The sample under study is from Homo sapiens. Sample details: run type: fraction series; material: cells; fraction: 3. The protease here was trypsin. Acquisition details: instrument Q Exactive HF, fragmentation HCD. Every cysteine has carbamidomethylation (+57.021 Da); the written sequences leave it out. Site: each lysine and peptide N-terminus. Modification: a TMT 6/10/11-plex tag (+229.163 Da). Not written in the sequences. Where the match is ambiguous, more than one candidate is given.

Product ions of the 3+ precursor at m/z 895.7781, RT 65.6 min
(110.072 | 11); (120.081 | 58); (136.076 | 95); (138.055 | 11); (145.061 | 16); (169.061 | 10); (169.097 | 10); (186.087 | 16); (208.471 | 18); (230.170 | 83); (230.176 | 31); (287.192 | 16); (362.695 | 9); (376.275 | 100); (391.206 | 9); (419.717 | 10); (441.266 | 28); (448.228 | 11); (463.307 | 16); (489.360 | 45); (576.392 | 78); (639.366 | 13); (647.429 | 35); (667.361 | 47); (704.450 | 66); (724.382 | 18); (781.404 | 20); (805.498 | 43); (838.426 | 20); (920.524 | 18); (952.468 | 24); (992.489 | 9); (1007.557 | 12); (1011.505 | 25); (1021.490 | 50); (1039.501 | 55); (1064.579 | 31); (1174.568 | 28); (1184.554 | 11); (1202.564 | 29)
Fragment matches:
120.081: imm F
136.076: imm Y
145.061: int GS
186.087: int GQ
230.170: intact tag
287.192: b1
376.275: y1
441.266: b3
489.360: y2
576.392: y3
639.366: a5
647.429: y4
667.361: b5
704.450: y5
724.382: b6
781.404: b7
805.498: y6
838.426: b8
920.524: y7
952.468: b10
1007.557: y8
1011.505: a11
1021.490: b11-H2O
1039.501: b11
1064.579: y9
1174.568: a12
1184.554: b12-H2O
1202.564: b12
Candidate: GPGPEGGGGGSYFSGQGSDTGASLK
Posterior probability: 99%
Elemental formula: C109[13C]8H179N29[15N]2O41 | Monoisotopic mass: 2684.3084 Da | Backbone bonds with an ion: 18 of 24 | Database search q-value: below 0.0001 | Species: Homo sapiens | Neutral mass: 2684.312 Da | Order not fixed by the main ion series: P2-G3, P4-E5, F13-Q16